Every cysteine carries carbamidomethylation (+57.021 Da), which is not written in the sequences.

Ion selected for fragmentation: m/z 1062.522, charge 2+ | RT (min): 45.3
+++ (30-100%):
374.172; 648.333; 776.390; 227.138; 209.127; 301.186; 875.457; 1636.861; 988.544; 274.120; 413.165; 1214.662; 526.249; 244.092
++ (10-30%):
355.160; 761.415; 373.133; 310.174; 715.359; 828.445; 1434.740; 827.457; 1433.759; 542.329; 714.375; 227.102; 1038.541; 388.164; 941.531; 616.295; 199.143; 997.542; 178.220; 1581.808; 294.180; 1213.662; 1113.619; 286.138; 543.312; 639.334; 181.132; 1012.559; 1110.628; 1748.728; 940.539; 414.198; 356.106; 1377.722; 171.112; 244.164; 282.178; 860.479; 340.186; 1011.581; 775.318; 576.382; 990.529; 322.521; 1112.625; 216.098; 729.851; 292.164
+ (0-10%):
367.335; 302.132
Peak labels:
171.112	b2
227.138	y2-17
244.164	y2
286.138	int. LGD
301.186	y3
373.133	int. NEE
414.198	b4
543.312	y5
715.359	y7
828.445	y8
941.531	y9
1012.559	y10
1113.619	y11
1214.662	y12
1377.722	y13
1434.740	y14
1581.808	y15
Proposed sequence: GLNEEFGYTTAILGDLQ[Deamidated]GPK
Posterior probability: 0.90
Mods: deamidation on Q17 | Formula: C95H146N22O33 | Intensity explained: 26% | Bonds covered: 14 of 19 | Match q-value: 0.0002 | From protein: Pyruvate kinase (Fjoh_1141, A5FKV1) | Protein positions: 55-74 | Organism: Flavobacterium johnsoniae | Neutral mass: 2123.029 Da | Order not shown by the fragments: G1-L2, N3-E4, G14-D15, L16-Q17, P19-K20

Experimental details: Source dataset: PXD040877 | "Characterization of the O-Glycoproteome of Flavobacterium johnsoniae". This one is from Flavobacterium johnsoniae UW101. The sample: strain: UW101; material: soluble fraction; extract: SDS-PAGE gel bands, trypsin digest. The proteins had been digested by trypsin. Spectrometer: Orbitrap Fusion Lumos.